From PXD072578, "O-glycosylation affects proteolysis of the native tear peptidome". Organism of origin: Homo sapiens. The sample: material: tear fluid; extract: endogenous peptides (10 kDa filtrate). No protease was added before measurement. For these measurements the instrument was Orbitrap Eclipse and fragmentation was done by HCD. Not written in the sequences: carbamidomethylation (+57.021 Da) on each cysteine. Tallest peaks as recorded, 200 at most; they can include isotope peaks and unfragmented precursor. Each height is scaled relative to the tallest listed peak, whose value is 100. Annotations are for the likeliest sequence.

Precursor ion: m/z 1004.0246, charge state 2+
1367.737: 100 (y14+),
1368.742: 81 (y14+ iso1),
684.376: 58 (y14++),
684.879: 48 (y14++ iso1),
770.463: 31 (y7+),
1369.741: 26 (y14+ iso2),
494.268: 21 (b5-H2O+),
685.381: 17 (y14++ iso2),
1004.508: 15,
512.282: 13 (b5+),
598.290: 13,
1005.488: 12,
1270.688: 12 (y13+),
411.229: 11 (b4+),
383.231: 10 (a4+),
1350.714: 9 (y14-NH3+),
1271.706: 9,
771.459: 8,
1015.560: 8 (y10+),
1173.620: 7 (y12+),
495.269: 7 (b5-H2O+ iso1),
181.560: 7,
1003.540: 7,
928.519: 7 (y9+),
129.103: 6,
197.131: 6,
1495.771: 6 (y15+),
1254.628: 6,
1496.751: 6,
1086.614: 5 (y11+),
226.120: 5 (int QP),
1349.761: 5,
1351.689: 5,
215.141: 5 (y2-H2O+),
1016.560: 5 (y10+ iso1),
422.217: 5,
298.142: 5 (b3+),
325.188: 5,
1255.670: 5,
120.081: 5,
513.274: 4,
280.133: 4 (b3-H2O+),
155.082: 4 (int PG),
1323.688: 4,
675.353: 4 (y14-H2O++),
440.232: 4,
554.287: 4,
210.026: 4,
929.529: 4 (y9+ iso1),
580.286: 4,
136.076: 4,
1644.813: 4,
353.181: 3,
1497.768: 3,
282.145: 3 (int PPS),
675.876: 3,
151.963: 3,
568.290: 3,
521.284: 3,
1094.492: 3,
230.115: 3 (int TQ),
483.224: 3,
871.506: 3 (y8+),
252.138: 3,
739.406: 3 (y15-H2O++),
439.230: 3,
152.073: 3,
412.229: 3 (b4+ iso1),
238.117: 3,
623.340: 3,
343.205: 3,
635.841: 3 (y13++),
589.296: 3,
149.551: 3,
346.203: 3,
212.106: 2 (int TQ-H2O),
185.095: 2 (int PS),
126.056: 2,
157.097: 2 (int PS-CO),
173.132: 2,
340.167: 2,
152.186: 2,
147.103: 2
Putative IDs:
- [-17.0265]-QSVLTQPPSASGTPGQRVTI - 99%
Modifications: cyclisation to pyroglutamate on the N-terminus | Theoretical neutral mass: 2006.0433 Da | Share of listed intensity explained: 71% | Cleavages seen: 11 of 19 | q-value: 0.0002 | Order taken from the database: Q1-V3, P14-I20